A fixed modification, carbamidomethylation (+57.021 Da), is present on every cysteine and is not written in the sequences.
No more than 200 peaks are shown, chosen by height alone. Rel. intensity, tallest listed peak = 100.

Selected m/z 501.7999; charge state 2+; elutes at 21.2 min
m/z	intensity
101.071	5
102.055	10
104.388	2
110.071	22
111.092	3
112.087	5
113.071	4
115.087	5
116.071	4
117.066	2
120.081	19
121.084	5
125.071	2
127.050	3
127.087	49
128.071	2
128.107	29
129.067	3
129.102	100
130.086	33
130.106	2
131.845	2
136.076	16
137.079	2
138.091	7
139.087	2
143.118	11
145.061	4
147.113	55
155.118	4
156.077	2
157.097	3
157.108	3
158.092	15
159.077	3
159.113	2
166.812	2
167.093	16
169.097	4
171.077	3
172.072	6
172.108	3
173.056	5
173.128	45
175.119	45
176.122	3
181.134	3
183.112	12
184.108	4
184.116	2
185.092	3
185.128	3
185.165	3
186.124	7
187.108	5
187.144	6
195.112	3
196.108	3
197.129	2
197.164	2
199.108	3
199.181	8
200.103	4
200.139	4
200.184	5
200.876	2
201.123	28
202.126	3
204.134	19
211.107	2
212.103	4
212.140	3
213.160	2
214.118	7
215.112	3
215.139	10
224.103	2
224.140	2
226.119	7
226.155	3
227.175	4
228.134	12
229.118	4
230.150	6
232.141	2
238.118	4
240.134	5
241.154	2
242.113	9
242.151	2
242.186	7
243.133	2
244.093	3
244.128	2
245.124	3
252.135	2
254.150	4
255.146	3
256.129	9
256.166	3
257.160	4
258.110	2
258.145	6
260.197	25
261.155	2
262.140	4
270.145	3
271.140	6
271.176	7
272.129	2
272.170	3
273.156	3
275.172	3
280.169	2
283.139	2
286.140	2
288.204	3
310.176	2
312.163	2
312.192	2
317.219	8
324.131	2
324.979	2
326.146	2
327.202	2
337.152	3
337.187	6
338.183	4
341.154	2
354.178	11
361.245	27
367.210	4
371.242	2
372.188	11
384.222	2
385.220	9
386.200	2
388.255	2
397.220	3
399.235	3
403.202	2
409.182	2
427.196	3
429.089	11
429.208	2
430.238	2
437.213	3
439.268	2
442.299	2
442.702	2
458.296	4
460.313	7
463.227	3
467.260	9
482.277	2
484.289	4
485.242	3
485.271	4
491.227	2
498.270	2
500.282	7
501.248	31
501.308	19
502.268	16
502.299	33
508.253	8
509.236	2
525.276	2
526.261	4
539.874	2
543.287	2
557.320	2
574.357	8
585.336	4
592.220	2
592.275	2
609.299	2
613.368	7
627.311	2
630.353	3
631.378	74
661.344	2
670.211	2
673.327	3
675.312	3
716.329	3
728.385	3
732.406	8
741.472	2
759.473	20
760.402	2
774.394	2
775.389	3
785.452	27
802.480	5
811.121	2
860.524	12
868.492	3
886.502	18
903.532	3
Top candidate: [Carbamyl]-VTKGNVTIK
Confidence in the match: 95%
Modifications: carbamylation on the N-terminus; Molecular formula: C43H79N13O14; Monoisotopic mass: 1001.5869 Da; Mass error: -1.7 ppm; Protein match: ADP-ribosylation factor-like protein 8B (ARL8B, Q9NVJ2); Location: 60-68; Protein's organism: Homo sapiens; Measured neutral mass: 1001.585 Da
Assigned peaks: 115.09 (a1); 129.10 (y1-H2O); 130.09 (y1-NH3); 130.11 (y1-H2O M+1); 147.11 (y1); 226.12 (b2-H2O); 242.19 (y2-H2O); 244.13 (b2); 260.20 (y2); 271.14 (internal GNV); 361.25 (y3); 372.19 (internal GNVT); 399.24 (internal KGNV); 442.30 (y4-H2O); 460.31 (y4); 525.28 (b5-H2O); 526.26 (b5-NH3); 543.29 (b5); 574.36 (y5); 613.37 (y6-H2O); 631.38 (y6); 759.47 (y7); 860.52 (y8)

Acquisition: organism=Homo sapiens. The sample: clinical group: histologically normal; time: adult; material: monocytes; extract: SDS-PAGE gel protein fractionation; method: gel fractionation, LTQ Orbitrap Velos; fraction: 09. The sample was digested using trypsin. Fragment ions were generated by HCD.